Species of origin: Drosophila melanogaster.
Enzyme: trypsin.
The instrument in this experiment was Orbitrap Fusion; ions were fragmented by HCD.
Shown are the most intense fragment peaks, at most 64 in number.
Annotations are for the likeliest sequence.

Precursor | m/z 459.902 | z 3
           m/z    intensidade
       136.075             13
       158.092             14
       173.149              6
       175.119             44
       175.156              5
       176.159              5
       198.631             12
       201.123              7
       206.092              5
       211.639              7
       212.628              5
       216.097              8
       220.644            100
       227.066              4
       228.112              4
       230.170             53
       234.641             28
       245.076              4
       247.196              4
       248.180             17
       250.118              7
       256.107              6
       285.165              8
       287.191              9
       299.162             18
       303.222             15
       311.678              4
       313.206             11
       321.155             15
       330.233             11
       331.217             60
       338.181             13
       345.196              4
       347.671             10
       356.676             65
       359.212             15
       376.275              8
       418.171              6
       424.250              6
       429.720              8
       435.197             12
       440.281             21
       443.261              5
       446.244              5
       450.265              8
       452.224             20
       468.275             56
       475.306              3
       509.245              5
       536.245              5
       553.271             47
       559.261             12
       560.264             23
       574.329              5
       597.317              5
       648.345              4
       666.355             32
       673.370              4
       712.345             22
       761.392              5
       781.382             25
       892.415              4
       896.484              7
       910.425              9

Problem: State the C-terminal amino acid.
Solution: Residue: arginine (R).

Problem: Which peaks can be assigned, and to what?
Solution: 136.08 is Imm-Y, 158.09 is y1-NH3, 175.12 is y1, 216.10 is TN internal, 227.07 is ED-H2O internal, 230.17 is intact tag, 234.64 is b2^2, 245.08 is ED internal, 299.16 is b3^2, 303.22 is a1, 321.16 is y2-NH3, 331.22 is b1, 338.18 is y2, 347.67 is b4-H2O^2, 356.68 is b4^2, 435.20 is y3-NH3, 440.28 is a2, 450.27 is b2-H2O, 452.22 is y3, 468.28 is b2, 536.25 is y4-NH3, 553.27 is y4, 597.32 is b3, 648.35 is y5-H2O, 666.36 is y5, 712.35 is b4, 781.38 is y6, 892.42 is y7-H2O, 910.43 is y7

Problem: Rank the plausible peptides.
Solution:
- (tmt)-THEDLTNYR (99%)

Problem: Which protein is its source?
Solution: General odorant-binding protein 99b (Obp99b, Q9VAI6), residues 29 to 37.

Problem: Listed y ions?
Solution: y1, y2, y3, y4, y5, y6 and y7.